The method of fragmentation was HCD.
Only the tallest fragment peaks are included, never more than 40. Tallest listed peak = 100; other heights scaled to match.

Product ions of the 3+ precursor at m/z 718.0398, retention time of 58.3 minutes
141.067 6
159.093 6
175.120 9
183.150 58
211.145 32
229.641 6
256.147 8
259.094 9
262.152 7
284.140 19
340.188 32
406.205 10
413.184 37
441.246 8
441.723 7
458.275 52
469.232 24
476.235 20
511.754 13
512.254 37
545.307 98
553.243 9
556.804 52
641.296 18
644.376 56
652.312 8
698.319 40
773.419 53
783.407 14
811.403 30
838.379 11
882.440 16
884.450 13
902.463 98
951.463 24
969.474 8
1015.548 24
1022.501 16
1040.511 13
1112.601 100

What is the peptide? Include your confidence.
#1 PWEVEGLASAPIEEVSPVSR (confident, 99%)

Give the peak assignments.
159.093 W immonium | 175.120 y1 | 183.150 PI-CO internal | 211.145 PI internal | 229.641 y4^2 | 256.147 a2 | 259.094 EE internal | 262.152 y2 | 284.140 b2 | 340.188 PIE internal | 413.184 b3 | 441.246 y4-NH3 | 458.275 y4 | 469.232 PIEE internal | 512.254 b4 | 545.307 y5 | 556.804 y10^2 | 641.296 b5 | 644.376 y6 | 698.319 b6 | 773.419 y7 | 783.407 a7 | 811.403 b7 | 882.440 b8 | 884.450 y8-H2O | 902.463 y8 | 951.463 b9-H2O | 969.474 b9 | 1015.548 y9 | 1022.501 b10-H2O | 1040.511 b10 | 1112.601 y10

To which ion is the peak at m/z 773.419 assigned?
That peak, m/z 773.419, is y7: the last 7 residues (EVSPVSR), charge 1+.

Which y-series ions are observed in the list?
y1, y2, y4, y5, y6, y7, y8, y9 and y10.

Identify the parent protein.
Epidermal growth factor receptor kinase substrate 8-like protein 2 (EPS8L2, Q9H6S3), residues 434 to 453.

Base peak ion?
m/z: 1112.601 | Ion: y10 | Description: the last 10 residues (PIEEVSPVSR), charge 1+